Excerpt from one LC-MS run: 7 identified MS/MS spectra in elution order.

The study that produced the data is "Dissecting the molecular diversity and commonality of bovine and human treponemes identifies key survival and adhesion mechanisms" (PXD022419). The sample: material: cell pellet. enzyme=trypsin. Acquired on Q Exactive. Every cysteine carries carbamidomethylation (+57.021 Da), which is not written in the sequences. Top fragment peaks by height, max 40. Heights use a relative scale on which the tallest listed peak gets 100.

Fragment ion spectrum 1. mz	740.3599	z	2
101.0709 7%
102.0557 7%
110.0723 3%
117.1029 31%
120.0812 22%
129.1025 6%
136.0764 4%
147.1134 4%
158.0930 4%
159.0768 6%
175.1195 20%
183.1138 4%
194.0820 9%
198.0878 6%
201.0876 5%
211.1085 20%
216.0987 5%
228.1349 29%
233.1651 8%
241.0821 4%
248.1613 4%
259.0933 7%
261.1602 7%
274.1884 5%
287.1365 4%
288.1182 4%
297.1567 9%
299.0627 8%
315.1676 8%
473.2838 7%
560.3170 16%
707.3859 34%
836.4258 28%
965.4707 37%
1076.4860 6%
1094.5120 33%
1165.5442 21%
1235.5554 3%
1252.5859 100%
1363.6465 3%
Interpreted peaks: 175.12 y1 +R, 274.19 y2 +V, 473.28 y4 +AQ, 560.32 y5 +S, 707.39 y6 +F, 836.43 y7 +E, 965.47 y8 +E, 1094.51 y9 +E, 1165.54 y10 +A, 1252.59 y11 +S, 228.13 b2 +VQ, 315.17 b3 +S, 158.09 y1-NH3, 1235.56 y11-NH3, 211.11 b2-NH3, 297.16 b3-H2O, 159.08 int. SA, 198.09 int. QS-H2O, 201.09 int. AE, 216.10 int. QS, 241.08 int. EE-H2O, 259.09 int. EE, 287.14 int. QSA, 288.12 int. SAE, 101.07 imm(Q), 102.06 imm(E), 120.08 imm(F)
Proposed peptide: VQSAEEEFSAQVR
Probability correct: 99%
Alternative assignments: none close
Error: +3.5 ppm
Protein: Uncharacterized protein (HMPREF9195_00429, A0AA87NTM1)

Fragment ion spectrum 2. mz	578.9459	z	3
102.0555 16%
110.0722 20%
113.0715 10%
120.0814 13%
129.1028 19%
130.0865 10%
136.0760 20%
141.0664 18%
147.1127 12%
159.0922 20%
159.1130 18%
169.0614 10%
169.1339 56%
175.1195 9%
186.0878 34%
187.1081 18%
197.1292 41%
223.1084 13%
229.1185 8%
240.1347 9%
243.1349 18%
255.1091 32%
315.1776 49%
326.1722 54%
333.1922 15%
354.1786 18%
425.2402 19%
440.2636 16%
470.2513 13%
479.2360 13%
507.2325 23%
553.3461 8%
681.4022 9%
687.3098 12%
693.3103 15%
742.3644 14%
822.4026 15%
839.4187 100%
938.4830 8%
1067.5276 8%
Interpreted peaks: 147.11 y1 +K, 333.19 y2 +W, 315.18 b2 +KW, 687.31 b6, 129.10 y1-H2O, 130.09 y1-NH3, 693.31 b12-NH3^2, 102.06 imm(E), 159.09 imm(W)
Proposed peptide: KWEAGDPETM[+15.9949]QLWK
Probability correct: 90%
Alternative assignments: none close
Error: +4.4 ppm
Protein: Arginine--tRNA ligase (argS, A0AA87TEW0)
Looks chimeric with: NASVVPVEVPSANHWK (3+, m/z 578.64): 186.09 b2, 470.25 y3, 742.36 y6, 839.42 y7, 938.48 y8, 1067.53 y9

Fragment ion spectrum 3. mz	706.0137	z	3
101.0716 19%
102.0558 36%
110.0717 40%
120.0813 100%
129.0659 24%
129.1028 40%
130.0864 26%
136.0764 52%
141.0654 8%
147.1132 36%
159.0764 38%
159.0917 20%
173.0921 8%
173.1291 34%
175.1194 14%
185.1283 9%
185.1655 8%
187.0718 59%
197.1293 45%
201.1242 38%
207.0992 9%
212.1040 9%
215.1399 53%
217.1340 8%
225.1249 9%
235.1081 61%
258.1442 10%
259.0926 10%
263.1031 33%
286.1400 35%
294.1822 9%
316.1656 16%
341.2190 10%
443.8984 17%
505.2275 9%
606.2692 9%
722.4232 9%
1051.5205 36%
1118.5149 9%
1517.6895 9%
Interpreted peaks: 147.11 y1 +K, 505.23 y5, 606.27 y6 +T, 1118.51 y10, 1517.69 y14, 187.07 b2 +DA, 286.14 b3 +V, 129.10 y1-H2O, 130.09 y1-NH3, 159.08 a2, 258.14 a3, 101.07 imm(Q), 102.06 imm(E), 110.07 imm(H), 120.08 imm(F)
Proposed peptide: DAVLSIAEQADLFHTGADDK
Probability correct: 90%
Alternative assignments: none close
Error: +3.4 ppm
Protein: Uncharacterized protein (HMPREF9195_01580, A0AA87NLA8)

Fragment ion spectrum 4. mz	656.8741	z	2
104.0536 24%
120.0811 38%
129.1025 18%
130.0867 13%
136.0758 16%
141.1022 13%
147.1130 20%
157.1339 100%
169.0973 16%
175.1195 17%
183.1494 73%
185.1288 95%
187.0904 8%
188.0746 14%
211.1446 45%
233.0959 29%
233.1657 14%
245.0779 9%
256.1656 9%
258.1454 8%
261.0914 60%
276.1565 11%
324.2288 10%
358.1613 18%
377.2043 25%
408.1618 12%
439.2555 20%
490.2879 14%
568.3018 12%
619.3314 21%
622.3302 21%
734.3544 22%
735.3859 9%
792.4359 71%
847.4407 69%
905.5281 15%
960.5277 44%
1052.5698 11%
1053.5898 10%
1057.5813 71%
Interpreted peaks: 147.11 y1 +K, 276.16 y2 +E, 377.20 y3 +T, 490.29 y4 +L, 619.33 y5 +E, 734.35 y6 +D, 847.44 y7 +L, 960.53 y8 +L, 1057.58 y9 +P, 185.13 b2 +AL, 256.17 b3 +A, 129.10 y1-H2O, 130.09 y1-NH3, 258.15 y2-H2O, 157.13 a2, 141.10 int. AP-CO, 169.10 int. AP, 183.15 int. PL-CO, 211.14 int. PL, 245.08 int. DE, 324.23 int. PLL, 358.16 int. LDE, 439.26 int. PLLD, 568.30 int. PLLDE
Proposed peptide: ALAPLLDELTEK
Probability correct: 99%
Alternative assignments: none close
Error: +3.9 ppm
Protein: TIGR00255 family protein (HMPREF9195_01108, A0AA87TF29)
Looks chimeric with: MEFIGLGNYIR (2+, m/z 656.84): 175.12 y1, 261.09 b2, 408.16 b3, 622.33 y5, 792.44 y7, 905.53 y8

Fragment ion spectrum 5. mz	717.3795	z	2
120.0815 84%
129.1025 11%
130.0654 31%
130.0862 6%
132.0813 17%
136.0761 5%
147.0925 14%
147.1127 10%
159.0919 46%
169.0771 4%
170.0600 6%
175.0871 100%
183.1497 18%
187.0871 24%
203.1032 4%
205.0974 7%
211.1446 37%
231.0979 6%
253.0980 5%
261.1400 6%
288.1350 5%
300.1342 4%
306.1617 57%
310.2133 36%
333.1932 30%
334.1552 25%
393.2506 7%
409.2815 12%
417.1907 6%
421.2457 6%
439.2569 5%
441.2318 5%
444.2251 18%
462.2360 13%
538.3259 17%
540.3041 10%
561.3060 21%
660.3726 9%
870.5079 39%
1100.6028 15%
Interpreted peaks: 147.11 y1 +K, 333.19 y2 +W, 462.24 y3 +E, 561.31 y4 +V, 660.37 y5 +V, 870.51 y7 +PL, 1100.60 y9 +TE, 334.16 b2 +FW, 129.10 y1-H2O, 130.09 y1-NH3, 444.23 y3-H2O, 417.19 b3-H2O, 306.16 a2, 183.15 int. PL-CO, 203.10 int. TE-CO, 211.14 int. PL, 231.10 int. TE, 288.14 int. WT, 310.21 int. PLV, 409.28 int. PLVV, 439.26 int. EPLV, 441.23 int. TEPL, 538.33 int. PLVVE, 120.08 imm(F), 159.09 imm(W)
Proposed peptide: FWTEPLVVEWK
Probability correct: 99%
Alternative assignments: none close
Error: +3.7 ppm
Protein: 34 kDa membrane antigen (HMPREF9195_02240, A0AA87NND5)

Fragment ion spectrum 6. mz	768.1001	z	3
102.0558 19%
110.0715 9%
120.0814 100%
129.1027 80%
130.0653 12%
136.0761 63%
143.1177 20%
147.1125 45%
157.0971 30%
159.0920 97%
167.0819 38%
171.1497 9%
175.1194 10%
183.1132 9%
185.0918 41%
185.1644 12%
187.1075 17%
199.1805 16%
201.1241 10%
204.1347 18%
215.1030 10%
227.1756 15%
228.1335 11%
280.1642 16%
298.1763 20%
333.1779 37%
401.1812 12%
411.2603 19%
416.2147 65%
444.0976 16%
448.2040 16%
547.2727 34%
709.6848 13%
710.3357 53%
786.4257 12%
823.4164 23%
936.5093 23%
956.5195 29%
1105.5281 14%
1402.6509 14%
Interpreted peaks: 147.11 y1 +K, 333.18 y3 +GE, 448.20 y4 +D, 547.27 y5 +V, 710.34 y6 +Y, 823.42 y7 +I, 936.51 y8 +L, 786.43 b7, 956.52 b9 +LG, 129.10 y1-H2O, 143.12 a2, 280.16 int. LPS-H2O, 298.18 int. LPS, 411.26 int. LPSI, 102.06 imm(E), 136.08 imm(Y)
Proposed peptide: VAMKEQVLGLPSILIYVDGEK
Probability correct: 90%
Alternative assignments: none close
Error: +5.7 ppm
Protein: Thioredoxin (HMPREF9195_02120, A0AA87TEA1)

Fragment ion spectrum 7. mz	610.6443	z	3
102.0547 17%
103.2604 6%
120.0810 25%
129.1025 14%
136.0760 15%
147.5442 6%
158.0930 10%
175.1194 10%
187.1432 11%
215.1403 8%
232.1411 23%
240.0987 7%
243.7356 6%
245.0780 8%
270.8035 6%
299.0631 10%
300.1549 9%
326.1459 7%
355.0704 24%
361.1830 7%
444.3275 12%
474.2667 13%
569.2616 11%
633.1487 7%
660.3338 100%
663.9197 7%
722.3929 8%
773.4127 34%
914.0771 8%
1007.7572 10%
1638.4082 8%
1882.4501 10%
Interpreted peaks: 175.12 y1 +R, 232.14 y2 +G, 361.18 y3 +E, 474.27 y4 +L, 660.33 y6 +GE, 773.41 y7 +L, 158.09 y1-NH3, 240.10 b2-H2O, 569.26 b5-H2O, 102.05 a1, 187.14 int. TI-CO, 215.14 int. TI, 245.08 int. DE, 300.15 int. LGE
Proposed peptide: EQLDTIDELLGELEGR
Probability correct: 90%
Alternative assignments: none close
Error: +3.1 ppm
Protein: Uncharacterized protein (HMPREF9195_00429, A0AA87NTM1)